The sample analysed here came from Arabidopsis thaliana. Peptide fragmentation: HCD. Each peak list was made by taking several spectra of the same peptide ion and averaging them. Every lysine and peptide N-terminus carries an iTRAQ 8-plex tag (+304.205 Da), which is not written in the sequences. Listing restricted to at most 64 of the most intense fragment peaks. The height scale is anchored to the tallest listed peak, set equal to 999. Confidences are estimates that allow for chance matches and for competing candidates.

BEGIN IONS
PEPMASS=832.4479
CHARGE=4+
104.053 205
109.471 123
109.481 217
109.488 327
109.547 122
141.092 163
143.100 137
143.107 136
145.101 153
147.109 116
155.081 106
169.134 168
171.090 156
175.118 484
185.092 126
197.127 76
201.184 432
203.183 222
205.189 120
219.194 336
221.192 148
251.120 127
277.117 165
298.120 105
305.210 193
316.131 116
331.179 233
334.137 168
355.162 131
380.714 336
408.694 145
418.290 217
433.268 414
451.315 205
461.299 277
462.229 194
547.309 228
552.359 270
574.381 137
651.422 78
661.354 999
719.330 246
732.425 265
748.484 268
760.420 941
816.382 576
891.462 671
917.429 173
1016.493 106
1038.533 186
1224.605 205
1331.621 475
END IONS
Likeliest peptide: QNNVMFEGILLKPSMVTPGAEATDR (very strong)
Chemical formula: C131[13C]14H240N38[15N]2O44S2
Theoretical neutral mass: 3325.7624 Da
Matched intensity: 59%
Cleavages seen: 14 of 24
Taxon: Arabidopsis thaliana
Peaks accounted for: 175.118 [y1]; 462.229 [y4]; 719.330 [y7]; 816.382 [y8]; 408.694 [y8^2]; 917.429 [y9]; 1016.493 [y10]; 1331.621 [y13]; 433.268 [b1]; 547.309 [b2]; 661.354 [b3]; 760.420 [b4]; 891.462 [b5]; 1038.533 [b6]; 1224.605 [b8]; 732.425 [a4]; 155.081 [int PG]; 185.092 [int PS]; 277.117 [int FE]; 298.120 [int PSM-H2O]; 316.131 [int PSM]; 334.137 [int FEG]; 355.162 [int PGAE]; 104.053 [immonium M]; 305.210 [cleaved tag]